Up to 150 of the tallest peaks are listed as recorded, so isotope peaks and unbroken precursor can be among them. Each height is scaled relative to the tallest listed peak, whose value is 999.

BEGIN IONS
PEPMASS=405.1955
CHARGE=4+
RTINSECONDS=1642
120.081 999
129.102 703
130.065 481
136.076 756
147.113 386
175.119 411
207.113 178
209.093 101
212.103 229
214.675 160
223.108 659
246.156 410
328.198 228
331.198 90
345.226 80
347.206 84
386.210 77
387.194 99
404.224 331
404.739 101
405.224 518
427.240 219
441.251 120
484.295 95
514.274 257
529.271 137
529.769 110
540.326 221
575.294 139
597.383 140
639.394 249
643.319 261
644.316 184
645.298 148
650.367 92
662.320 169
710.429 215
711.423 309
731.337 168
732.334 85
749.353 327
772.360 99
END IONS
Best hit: KGAAWEEPSSGNGTAR
Chance of being right: 99%
Theoretical neutral mass: 1616.7543 Da; Share of listed intensity explained: 38%; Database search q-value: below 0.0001; From protein: Protein RCC2 (Rcc2, Q8BK67); Position in protein: 5-20; Species: Mus musculus; Residues whose order the peaks leave open: K1-A4, G11-G13
Matched peaks: 175.119 = y1 | 246.156 = y2 | 347.206 = y3 | 575.294 = y6 | 662.320 = y7 | 749.353 = y8 | 328.198 = b4 | 514.274 = b5 | 643.319 = b6 | 772.360 = b7 | 386.210 = y4-H2O | 387.194 = y4-NH3 | 645.298 = y7-NH3 | 731.337 = y8-H2O | 120.081 = b3-H2O^2 | 644.316 = b6 isotope | 732.334 = y8-H2O isotope

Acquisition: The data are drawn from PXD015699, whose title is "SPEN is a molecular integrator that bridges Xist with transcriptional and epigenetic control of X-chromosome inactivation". Sample origin: Mus musculus. The sample: material: nuclear extract; extract: GFP-trap immunoprecipitate. Digestion: trypsin. Instrument: Q Exactive HF-X (fragmentation by HCD).